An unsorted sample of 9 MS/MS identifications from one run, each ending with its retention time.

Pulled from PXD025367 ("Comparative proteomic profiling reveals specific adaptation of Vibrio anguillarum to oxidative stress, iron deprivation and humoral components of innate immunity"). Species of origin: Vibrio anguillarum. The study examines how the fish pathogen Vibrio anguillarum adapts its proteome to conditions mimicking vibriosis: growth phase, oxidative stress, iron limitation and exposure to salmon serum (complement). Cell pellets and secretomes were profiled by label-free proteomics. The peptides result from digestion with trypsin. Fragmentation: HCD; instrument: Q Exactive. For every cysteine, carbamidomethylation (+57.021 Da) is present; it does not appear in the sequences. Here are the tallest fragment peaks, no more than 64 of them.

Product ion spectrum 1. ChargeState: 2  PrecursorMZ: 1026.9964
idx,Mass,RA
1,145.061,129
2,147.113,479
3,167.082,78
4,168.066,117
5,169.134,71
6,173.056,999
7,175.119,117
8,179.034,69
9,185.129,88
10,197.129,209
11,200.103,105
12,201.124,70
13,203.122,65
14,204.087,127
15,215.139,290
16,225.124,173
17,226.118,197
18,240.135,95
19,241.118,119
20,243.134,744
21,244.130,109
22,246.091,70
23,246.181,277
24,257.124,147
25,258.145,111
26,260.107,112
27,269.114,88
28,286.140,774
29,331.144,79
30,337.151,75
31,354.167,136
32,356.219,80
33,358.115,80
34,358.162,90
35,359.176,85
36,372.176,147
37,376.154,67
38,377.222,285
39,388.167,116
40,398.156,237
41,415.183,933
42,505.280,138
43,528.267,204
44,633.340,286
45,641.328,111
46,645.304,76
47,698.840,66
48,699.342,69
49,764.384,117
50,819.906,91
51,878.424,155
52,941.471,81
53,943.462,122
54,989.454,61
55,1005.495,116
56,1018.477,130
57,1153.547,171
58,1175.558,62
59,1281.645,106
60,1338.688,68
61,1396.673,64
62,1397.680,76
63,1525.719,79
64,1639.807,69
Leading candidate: [+43.0058]-EIELEDKFQNMGAQMVK, probability 0.90
Assignments: {"y1+": 147.11, "y2+": 246.18, "y3+": 377.22, "y4+": 505.28, "y6+": 633.34, "y7+": 764.38, "y8+": 878.42, "y10+": 1153.55, "y11+": 1281.65, "y11++": 641.33, "y12+": 1396.67, "y12++": 698.84, "y13+": 1525.72, "y14++": 819.91, "b1+": 173.06, "b2+": 286.14, "b3+": 415.18, "b4+": 528.27, "b9+": 1175.56, "b10++": 645.30, "y9-NH3+": 989.45, "a1+": 145.06, "a2+": 258.15, "precursor-NH3++": 1018.48, "internal-AQ": 200.10, "internal-IE-CO": 215.14, "internal-IE-H2O": 225.12, "internal-IE": 243.13, "internal-DK": 244.13, "internal-NM": 246.09, "internal-GAQ": 257.12, "internal-QM": 260.11, "internal-AQM": 331.14, "internal-ELE-H2O": 354.17, "internal-IEL": 356.22, "internal-LED": 358.16, "internal-QMV": 359.18, "internal-ELE": 372.18, "internal-MGAQ": 388.17, "y12++ M+1": 699.34, "y12+ M+1": 1397.68}
Eluted at 40.4 min

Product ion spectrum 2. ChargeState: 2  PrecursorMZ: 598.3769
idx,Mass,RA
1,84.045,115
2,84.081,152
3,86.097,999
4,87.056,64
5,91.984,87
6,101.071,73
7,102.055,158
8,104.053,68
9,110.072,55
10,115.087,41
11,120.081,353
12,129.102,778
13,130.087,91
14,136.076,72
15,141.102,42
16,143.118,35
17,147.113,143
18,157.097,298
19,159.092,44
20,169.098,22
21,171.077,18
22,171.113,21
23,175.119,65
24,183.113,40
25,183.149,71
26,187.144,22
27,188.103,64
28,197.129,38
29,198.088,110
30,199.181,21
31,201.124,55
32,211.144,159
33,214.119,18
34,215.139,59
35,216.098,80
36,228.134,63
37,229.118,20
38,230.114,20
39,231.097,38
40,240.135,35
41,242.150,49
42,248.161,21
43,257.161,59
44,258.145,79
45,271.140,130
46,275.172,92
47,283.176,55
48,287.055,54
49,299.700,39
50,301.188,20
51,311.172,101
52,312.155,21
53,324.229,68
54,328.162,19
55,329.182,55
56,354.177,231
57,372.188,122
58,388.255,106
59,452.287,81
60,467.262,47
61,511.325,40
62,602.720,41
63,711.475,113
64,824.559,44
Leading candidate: [+43.0058]-INTLIPLLQK, probability 0.90
Assignments: {"y1+": 147.11, "y2+": 275.17, "y3+": 388.26, "y5++": 299.70, "y6+": 711.48, "y7+": 824.56, "b1+": 157.10, "b2+": 271.14, "b3+": 372.19, "y1-NH3+": 130.09, "y2-H2O+": 257.16, "y2-NH3+": 258.15, "y9-H2O++": 511.33, "b3-H2O+": 354.18, "b4-H2O+": 467.26, "a1+": 129.10, "internal-IP-CO": 183.15, "internal-TL-CO": 187.14, "internal-NT-CO": 188.10, "internal-TL-H2O": 197.13, "internal-NT-H2O": 198.09, "internal-IP": 211.14, "internal-TL": 215.14, "internal-NT": 216.10, "internal-LQ": 242.15, "internal-NTL-H2O": 311.17, "internal-LIP": 324.23, "internal-NTL": 329.18, "internal-PLLQ": 452.29, "immonium Q-NH3": 84.05, "immonium K-NH3": 84.08, "immonium L/I": 86.10, "immonium N": 87.06, "immonium Q": 101.07}
Eluted at 66.3 min

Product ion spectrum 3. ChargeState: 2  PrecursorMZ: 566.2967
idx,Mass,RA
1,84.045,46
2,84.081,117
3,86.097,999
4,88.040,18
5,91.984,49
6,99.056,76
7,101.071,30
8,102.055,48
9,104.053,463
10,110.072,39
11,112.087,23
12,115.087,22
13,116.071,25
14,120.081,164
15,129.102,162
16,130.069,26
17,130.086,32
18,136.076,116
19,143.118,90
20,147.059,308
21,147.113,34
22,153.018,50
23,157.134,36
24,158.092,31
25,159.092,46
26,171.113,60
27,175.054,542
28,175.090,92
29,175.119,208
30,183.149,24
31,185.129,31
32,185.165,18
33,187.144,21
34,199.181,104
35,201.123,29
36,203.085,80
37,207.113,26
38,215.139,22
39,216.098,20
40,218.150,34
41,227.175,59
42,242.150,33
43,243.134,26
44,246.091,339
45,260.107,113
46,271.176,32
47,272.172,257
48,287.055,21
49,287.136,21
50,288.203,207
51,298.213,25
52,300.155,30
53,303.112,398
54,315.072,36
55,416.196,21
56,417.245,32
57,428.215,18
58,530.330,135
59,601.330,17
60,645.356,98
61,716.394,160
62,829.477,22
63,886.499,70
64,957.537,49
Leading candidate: [+43.0058]-MAGLADIEIR, probability 0.90
Assignments: {"y1+": 175.12, "y2+": 288.20, "y3+": 417.25, "y4+": 530.33, "y5+": 645.36, "y6+": 716.39, "y7+": 829.48, "y8+": 886.50, "y9+": 957.54, "b1+": 175.05, "b2+": 246.09, "b3+": 303.11, "b4+": 416.20, "y1-NH3+": 158.09, "y2-NH3+": 271.18, "a1+": 147.06, "internal-GL-CO": 143.12, "internal-LA-CO": 157.13, "internal-GL": 171.11, "internal-LA": 185.13, "internal-IE-CO": 215.14, "internal-AGL": 242.15, "internal-IE": 243.13, "internal-LAD": 300.16, "immonium E-H2O": 84.05, "immonium L/I": 86.10, "immonium D": 88.04, "immonium E": 102.06, "immonium M": 104.05, "immonium R-NH3": 112.09}
Eluted at 49.2 min

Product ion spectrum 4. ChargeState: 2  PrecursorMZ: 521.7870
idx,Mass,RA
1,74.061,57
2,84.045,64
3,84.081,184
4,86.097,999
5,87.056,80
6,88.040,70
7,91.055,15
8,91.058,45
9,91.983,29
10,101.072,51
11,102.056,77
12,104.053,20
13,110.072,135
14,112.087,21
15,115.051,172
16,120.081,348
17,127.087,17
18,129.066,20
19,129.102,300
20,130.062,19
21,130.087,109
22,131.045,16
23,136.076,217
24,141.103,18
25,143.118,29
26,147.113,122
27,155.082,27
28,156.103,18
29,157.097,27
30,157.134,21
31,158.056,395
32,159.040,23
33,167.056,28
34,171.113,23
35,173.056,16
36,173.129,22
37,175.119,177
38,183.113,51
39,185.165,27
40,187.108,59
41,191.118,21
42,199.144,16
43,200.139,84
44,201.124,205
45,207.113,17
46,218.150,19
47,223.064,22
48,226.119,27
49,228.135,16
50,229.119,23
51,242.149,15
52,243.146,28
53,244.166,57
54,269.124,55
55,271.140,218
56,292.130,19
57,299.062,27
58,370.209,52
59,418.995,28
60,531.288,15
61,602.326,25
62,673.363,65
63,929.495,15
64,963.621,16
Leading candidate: [+43.0058]-NIVAAGLADR, probability 0.90
Assignments: {"y1+": 175.12, "y5+": 531.29, "y6+": 602.33, "y7+": 673.36, "b1+": 158.06, "b2+": 271.14, "b3+": 370.21, "a1+": 130.06, "a2+": 243.15, "internal-VAA": 242.15, "immonium L/I": 86.10, "immonium N": 87.06, "immonium D": 88.04, "immonium R-NH3": 112.09}
Eluted at 31.7 min

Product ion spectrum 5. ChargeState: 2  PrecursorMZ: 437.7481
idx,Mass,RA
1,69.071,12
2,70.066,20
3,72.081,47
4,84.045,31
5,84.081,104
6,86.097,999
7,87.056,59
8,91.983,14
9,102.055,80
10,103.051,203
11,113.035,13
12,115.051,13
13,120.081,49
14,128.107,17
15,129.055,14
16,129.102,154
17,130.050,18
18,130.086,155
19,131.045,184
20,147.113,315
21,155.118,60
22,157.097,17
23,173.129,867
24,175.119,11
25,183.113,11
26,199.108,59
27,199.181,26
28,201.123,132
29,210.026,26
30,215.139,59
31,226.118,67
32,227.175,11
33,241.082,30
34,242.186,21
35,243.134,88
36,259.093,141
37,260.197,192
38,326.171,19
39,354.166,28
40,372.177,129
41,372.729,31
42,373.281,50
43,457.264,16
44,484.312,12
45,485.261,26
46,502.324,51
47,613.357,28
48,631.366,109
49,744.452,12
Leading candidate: [+43.0058]-SLEEIIK, probability 0.90
Assignments: {"y1+": 147.11, "y2+": 260.20, "y3+": 373.28, "y4+": 502.32, "y5+": 631.37, "y6+": 744.45, "y6++": 372.73, "b1+": 131.05, "y1-H2O+": 129.10, "y1-NH3+": 130.09, "y2-H2O+": 242.19, "y4-H2O+": 484.31, "y5-H2O+": 613.36, "b2-H2O+": 226.12, "a1+": 103.05, "internal-II-CO": 199.18, "internal-LE-CO": 215.14, "internal-II": 227.18, "internal-EE-H2O": 241.08, "internal-LE": 243.13, "internal-EE": 259.09, "internal-LEE-H2O": 354.17, "internal-LEE": 372.18, "internal-LEEI": 485.26, "immonium E-H2O": 84.05, "immonium K-NH3": 84.08, "immonium L/I": 86.10, "immonium E": 102.06}
Eluted at 37.9 min

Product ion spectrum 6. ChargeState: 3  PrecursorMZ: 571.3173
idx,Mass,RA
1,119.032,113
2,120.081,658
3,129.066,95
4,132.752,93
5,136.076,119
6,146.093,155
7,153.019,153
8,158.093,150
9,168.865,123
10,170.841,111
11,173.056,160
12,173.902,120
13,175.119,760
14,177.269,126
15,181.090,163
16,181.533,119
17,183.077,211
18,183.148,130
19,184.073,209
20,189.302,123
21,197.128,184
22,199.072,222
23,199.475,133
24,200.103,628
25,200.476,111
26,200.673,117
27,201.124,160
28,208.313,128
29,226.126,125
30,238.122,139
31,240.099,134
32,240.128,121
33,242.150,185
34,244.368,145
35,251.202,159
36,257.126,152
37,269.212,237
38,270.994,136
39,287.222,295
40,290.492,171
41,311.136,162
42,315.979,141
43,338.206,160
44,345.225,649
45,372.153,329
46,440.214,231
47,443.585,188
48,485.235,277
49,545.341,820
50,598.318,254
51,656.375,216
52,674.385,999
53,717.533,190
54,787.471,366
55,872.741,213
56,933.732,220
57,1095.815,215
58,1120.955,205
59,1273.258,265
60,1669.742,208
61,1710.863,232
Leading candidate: N[+0.9840]GAQLIAQQLESLGIR, probability 0.95
Assignments: {"y1+": 175.12, "y3+": 345.23, "y5+": 545.34, "y6+": 674.39, "y7+": 787.47, "b2+": 173.06, "b4+": 372.15, "b5+": 485.24, "b6+": 598.32, "y1-NH3+": 158.09, "y6-H2O+": 656.38, "internal-GAQ": 257.13}
Eluted at 63.9 min

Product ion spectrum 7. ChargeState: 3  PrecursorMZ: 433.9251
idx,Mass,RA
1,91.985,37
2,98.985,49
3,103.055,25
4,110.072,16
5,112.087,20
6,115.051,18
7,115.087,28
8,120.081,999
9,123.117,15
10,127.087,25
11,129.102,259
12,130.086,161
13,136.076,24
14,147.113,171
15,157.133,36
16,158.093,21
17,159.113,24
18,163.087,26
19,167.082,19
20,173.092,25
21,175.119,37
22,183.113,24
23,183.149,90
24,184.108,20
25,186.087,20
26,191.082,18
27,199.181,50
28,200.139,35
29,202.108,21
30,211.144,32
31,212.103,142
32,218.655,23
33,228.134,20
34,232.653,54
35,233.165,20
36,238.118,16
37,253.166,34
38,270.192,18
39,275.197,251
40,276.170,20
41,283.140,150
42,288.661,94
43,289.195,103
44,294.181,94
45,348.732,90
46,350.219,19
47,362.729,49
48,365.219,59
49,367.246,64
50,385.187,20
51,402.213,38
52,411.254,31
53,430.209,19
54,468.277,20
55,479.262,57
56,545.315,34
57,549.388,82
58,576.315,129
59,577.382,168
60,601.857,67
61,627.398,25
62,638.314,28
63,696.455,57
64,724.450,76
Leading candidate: PIRPLFPNAFK, probability 0.99
Assignments: {"y1+": 147.11, "y2+": 294.18, "y3+": 365.22, "y3++": 183.11, "y4+": 479.26, "y5+": 576.32, "y5++": 288.66, "y9++": 545.32, "y10++": 601.86, "b2+": 211.14, "b3+": 367.25, "b4++": 232.65, "b5+": 577.38, "b5++": 289.20, "b6+": 724.45, "b6++": 362.73, "b7++": 411.25, "b8++": 468.28, "y1-H2O+": 129.10, "y1-NH3+": 130.09, "y2-H2O+": 276.17, "b3-NH3+": 350.22, "b3-H2O++": 175.12, "a2+": 183.15, "a5+": 549.39, "a6+": 696.46, "internal-NA-CO": 158.09, "internal-PN-CO": 184.11, "internal-NA": 186.09, "internal-PN": 212.10, "internal-IR": 270.19, "internal-PNA": 283.14, "internal-FPNA": 430.21, "immonium R-NH3": 112.09, "immonium F": 120.08}
Eluted at 24.2 min

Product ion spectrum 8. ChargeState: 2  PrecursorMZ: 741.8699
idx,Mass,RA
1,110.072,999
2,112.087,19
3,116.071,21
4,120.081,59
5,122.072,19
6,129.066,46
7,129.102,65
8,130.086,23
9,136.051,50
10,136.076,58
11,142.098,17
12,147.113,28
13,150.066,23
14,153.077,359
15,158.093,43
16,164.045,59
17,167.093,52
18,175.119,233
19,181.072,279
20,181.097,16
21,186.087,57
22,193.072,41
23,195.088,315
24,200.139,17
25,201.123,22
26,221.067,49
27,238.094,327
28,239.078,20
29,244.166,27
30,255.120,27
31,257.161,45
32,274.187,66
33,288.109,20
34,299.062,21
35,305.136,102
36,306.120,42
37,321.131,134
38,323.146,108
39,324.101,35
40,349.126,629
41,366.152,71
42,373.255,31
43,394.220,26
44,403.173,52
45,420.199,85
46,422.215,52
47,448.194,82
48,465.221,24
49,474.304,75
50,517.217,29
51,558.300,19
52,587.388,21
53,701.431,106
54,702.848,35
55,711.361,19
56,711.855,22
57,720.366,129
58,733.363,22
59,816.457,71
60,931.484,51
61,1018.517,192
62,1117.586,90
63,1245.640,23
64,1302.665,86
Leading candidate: [+43.0058]-HGQVSDDNITVVR, probability 0.90
Assignments: {"y1+": 175.12, "y2+": 274.19, "y3+": 373.26, "y4+": 474.30, "y5+": 587.39, "y6+": 701.43, "y7+": 816.46, "y8+": 931.48, "y9+": 1018.52, "y10+": 1117.59, "y11+": 1245.64, "y12+": 1302.67, "b1+": 181.07, "b2+": 238.09, "b3+": 366.15, "b4+": 465.22, "y1-NH3+": 158.09, "y2-NH3+": 257.16, "b3-NH3+": 349.13, "b4-NH3+": 448.19, "a1+": 153.08, "precursor-NH3++": 733.36, "internal-GQ": 186.09, "internal-TV": 201.12, "immonium H": 110.07, "immonium R-NH3": 112.09}
Eluted at 16.2 min

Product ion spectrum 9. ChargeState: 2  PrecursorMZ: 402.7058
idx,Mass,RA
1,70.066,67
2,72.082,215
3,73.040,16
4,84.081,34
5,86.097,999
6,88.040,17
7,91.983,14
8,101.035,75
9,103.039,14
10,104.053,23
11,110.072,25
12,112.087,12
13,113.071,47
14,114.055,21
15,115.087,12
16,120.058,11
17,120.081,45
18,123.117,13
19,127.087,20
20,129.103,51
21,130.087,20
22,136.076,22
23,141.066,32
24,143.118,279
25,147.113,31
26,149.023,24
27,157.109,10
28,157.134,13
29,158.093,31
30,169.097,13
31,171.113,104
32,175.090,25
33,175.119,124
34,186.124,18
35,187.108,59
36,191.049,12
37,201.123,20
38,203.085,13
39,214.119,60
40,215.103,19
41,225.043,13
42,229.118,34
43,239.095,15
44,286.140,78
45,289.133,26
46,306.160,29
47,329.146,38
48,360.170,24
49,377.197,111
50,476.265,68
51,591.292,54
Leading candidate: [+43.0058]-GLDVAMR, probability 0.85; or something else, probability 0.15
Assignments: {"y1+": 175.12, "y2+": 306.16, "y3+": 377.20, "y4+": 476.27, "y5+": 591.29, "b1+": 101.04, "b2+": 214.12, "b3+": 329.15, "y1-H2O+": 157.11, "y1-NH3+": 158.09, "y2-NH3+": 289.13, "y3-NH3+": 360.17, "a1+": 73.04, "a2+": 186.12, "internal-VA-CO": 143.12, "internal-VA": 171.11, "internal-AM-CO": 175.09, "internal-DV-CO": 187.11, "internal-LD-CO": 201.12, "internal-AM": 203.09, "internal-DV": 215.10, "internal-LD": 229.12, "internal-DVA": 286.14, "immonium V": 72.08, "immonium L/I": 86.10, "immonium D": 88.04, "immonium M": 104.05, "immonium R-NH3": 112.09}
Eluted at 26.0 min